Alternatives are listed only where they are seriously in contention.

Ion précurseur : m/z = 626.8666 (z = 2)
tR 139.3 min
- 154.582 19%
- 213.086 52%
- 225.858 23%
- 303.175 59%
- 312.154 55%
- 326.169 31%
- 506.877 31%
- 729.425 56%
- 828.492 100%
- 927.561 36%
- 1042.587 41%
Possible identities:
1) LPDVVVLVDQR (0.99)
PTMs: none
Chemical formula: C56H97N15O17
Calculated mass: 1251.7187 Da
Precursor mass error: -0.0 ppm
Residues whose order the peaks leave open: L1-P2, V6-D9, Q10-R11
Interpreted peaks: int PD at 213.086, y2 at 303.175, int PDV at 312.154, b3 at 326.169, y6 at 729.425, y7 at 828.492, y8 at 927.561, y9 at 1042.587

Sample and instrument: Sample conditions: organism: Synechococcus sp; material: cells; medium: Aquil synthetic seawater. The digestion used trypsin. Recorded on Q Exactive.